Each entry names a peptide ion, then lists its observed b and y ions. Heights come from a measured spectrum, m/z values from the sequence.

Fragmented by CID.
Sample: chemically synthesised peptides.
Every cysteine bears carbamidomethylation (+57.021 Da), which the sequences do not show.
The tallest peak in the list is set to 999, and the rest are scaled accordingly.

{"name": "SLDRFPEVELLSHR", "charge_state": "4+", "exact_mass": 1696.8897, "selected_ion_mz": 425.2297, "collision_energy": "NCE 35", "moz": [201.123,310.164,313.193,358.690,360.533,399.210,409.556,461.589,491.769,499.932,512.294,537.626,540.296,593.809,619.320], "ab": [50,10,10,10,60,30,10,30,10,999,20,60,60,10,20], "label": ["b2","b5^2+","y5^2+","b6^2+","y9^3+","y3","y10^3+","y11^3+","y8^2+","y12^3+","y4","y13^3+","y9^2+","b10^2+","b5"]}

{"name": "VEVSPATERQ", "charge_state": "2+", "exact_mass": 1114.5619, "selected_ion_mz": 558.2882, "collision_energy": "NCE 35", "moz": [229.118,303.178,328.187,351.182,394.698,415.219,432.220,444.233,485.254,508.754,512.271,533.268,583.309,604.305,684.356,701.358,788.390,813.399,887.458,969.500], "ab": [599,60,270,240,50,380,70,270,40,50,20,80,40,40,30,999,759,30,599,100], "label": ["b2","y2","b3","y6^2+","y7^2+","b4","y3","y8^2+","b9^2+","y9^2+","b5","y4","b6","y5","b7","y6","y7","b8","y8","b9"]}

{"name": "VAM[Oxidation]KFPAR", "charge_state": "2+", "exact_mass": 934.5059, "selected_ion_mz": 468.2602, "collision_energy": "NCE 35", "moz": [171.113,175.119,246.156,309.690,318.148,343.209,383.207,418.726,446.243,490.277,593.312,618.372,761.401,765.408,836.445], "ab": [40,70,20,20,110,519,999,549,200,859,180,450,70,110,20], "label": ["b2","y1","y2","y5^2+","b3","y3","y6^2+","y7^2+","b4","y4","b5","y5","b7","y6","y7"]}

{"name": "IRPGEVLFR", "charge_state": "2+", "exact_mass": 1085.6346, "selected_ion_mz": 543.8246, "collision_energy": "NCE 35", "moz": [175.119,270.192,322.187,383.235,409.232,424.267,435.271,487.283,534.340,553.309,652.378,663.382,720.404,765.462,817.457,912.530], "ab": [60,180,20,30,130,10,20,50,220,90,70,20,50,140,999,140], "label": ["y1","b2","y2","b7^2+","y7^2+","b4","y3","y8^2+","y4","b5","b6","y5","y6","b7","y7","b8"]}

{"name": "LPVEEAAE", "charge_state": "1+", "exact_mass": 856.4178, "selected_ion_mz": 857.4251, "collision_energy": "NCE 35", "moz": [310.213,439.255,548.220,568.298,639.335,647.288,710.372,744.341], "ab": [20,140,70,360,849,20,999,80], "label": ["b3","b4","y5","b5","b6","y6","b7","y7"]}

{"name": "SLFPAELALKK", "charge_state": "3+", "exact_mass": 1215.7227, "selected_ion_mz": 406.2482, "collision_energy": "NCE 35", "moz": [201.123,348.192,435.276,508.811,565.353], "ab": [100,20,150,999,10], "label": ["b2","b3","y8^2+","y9^2+","y10^2+"]}

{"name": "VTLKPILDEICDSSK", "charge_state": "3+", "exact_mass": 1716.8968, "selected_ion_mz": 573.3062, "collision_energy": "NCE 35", "moz": [201.123,234.145,298.621,314.207,321.177,355.163,383.265,419.684,436.204,440.779,442.302,477.198,505.300,533.740,539.355,561.842,596.234,638.808,641.857,652.439,699.371,702.856,709.319,742.887,759.398,765.523,786.403,809.921,838.361,880.550,953.388,1009.593,1122.677,1276.609], "ab": [90,40,60,10,50,170,90,60,140,110,50,220,330,60,90,500,999,20,50,110,80,70,360,80,919,200,50,180,130,110,140,350,30,20], "label": ["b2","y2","y5^2+","b3","y3","y6^2+","b7^2+","y7^2+","y4","b8^2+","b4","y8^2+","b9^2+","y9^2+","b5","b10^2+","y5","y11^2+","b11^2+","b6","b12^2+","y12^2+","y6","b13^2+","y13^2+","b7","b14^2+","y14^2+","y7","b8","y8","b9","b10","y11"]}

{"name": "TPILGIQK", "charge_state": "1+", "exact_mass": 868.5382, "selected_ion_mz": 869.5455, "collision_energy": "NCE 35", "moz": [275.171,312.192,388.255,425.276,445.277,482.297,558.361,595.381,671.445,723.440,768.498], "ab": [50,90,100,160,539,380,999,909,320,579,180], "label": ["y2","b3","y3","b4","y4","b5","y5","b6","y6","b7","y7"]}

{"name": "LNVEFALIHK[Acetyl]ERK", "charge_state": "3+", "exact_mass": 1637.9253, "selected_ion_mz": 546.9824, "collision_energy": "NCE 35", "moz": [228.134,327.203,456.245,483.298,518.817,592.351,656.872,706.406,763.428], "ab": [130,30,20,20,110,480,470,999,190], "label": ["b2","b3","b4","y7^2+","y8^2+","y9^2+","y10^2+","y11^2+","y12^2+"]}

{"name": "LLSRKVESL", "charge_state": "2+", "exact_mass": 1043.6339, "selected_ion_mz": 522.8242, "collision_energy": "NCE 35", "moz": [219.134,227.175,314.207,348.177,349.240,409.740,413.761,447.245,457.277,466.282,470.309,575.340,598.404,697.472,731.441,818.473,826.515,913.547,931.557], "ab": [150,100,20,40,40,170,230,30,330,999,50,30,130,330,30,400,270,20,40], "label": ["y2","b2","b3","y3","b6^2+","y7^2+","b7^2+","y4","b8^2+","y8^2+","b4","y5","b5","b6","y6","y7","b7","b8","y8"]}